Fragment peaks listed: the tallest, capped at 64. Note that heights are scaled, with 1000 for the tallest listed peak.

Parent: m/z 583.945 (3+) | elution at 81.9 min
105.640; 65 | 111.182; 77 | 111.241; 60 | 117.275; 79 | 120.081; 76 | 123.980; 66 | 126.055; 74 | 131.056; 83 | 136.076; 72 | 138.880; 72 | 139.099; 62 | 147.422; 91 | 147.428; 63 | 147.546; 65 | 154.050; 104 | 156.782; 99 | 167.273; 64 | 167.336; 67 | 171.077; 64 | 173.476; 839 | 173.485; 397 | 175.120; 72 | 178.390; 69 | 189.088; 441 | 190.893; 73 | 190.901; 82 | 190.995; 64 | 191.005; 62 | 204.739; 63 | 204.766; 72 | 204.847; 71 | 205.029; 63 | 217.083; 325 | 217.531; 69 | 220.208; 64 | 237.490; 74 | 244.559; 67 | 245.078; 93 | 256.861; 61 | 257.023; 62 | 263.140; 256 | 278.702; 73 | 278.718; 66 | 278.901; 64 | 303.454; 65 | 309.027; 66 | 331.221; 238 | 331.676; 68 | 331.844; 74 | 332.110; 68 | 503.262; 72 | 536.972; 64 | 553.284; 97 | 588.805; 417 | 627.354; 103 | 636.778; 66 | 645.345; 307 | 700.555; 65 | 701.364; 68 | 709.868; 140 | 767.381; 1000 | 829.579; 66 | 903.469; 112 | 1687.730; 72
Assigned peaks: y1 +R 175.120 | y2 +R 331.221 | y8++ 553.284 | y9++ +A 588.805 | y10++ +I 645.345 | y11++ +E 709.868 | y12++ +D 767.381 | b2 +SE 217.083 | b3 +D 332.110 | a2 189.088
What it could be:
* SEDEIATMWQLDRR: 99%
Explained intensity: 38% | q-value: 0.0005 | Species: Nitratidesulfovibrio vulgaris | Measured neutral mass: 1748.813 Da

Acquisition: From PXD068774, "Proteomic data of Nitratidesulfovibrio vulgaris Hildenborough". Material from Nitratidesulfovibrio vulgaris str. Hildenborough was analysed. Sample details: strain: Hildenborough DSM 644; material: whole cell pellet; treatment: no sulfamethoxazole; dose: 0 µM; medium: hydrogen, acetate, sulfate; time: day 31, late stationary phase; extract: tryptic digest of crude extract. Digestion protease: trypsin. Instrument: Orbitrap Fusion; fragmentation: HCD.